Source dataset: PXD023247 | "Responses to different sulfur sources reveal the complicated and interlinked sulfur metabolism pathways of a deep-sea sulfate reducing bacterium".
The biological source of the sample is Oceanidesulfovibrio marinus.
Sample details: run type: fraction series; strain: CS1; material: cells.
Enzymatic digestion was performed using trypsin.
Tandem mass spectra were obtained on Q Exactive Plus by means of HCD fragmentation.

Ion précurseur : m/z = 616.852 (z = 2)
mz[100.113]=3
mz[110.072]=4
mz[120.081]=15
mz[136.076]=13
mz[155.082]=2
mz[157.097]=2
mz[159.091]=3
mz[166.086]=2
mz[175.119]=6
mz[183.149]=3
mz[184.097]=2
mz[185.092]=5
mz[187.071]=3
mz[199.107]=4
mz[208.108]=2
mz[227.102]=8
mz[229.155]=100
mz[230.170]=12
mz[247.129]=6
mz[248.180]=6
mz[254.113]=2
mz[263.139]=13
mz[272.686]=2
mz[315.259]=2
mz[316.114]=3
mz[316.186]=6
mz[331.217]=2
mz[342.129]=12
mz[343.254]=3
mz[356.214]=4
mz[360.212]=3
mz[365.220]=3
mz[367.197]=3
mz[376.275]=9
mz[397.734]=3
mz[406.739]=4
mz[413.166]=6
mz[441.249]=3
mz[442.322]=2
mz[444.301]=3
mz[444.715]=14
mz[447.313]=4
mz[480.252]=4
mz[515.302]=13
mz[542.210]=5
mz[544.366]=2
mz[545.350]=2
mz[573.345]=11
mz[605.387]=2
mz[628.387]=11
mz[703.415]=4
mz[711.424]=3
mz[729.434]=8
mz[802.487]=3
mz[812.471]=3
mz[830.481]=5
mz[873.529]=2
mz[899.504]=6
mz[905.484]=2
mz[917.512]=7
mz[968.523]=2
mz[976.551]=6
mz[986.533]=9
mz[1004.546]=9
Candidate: (tmt)-LGDLTTSSPL (confidence 99%)
Modifications: a TMT 6/10/11-plex tag on the N-terminus
Elemental formula: C51[13C]4H94N11[15N]O19
Share of listed intensity explained: 50%
Bonds covered: 7 of 9
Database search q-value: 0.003
Source protein: inorganic diphosphatase (DQK91_20870, A0A6M4XCM7)
Position in protein: 97-106
Species: Oceanidesulfovibrio marinus
Cleavage: one end was not made by the enzyme
Stretches of unproven order: G2-D3, P9-L10
Assigned peaks:
229.155: y(2)
515.302: b(3)
230.170: whole tag
628.387: b(4)
1004.546: b(8)
986.533: b(8)-18
729.434: b(5)
917.512: b(7)
899.504: b(7)-18
976.551: a(8)
316.186: y(3)
830.481: b(6)
185.092: internal SP
343.254: b(1)
802.487: a(6)
711.424: b(5)-18
812.471: b(6)-18
157.097: internal SP-28
315.259: a(1)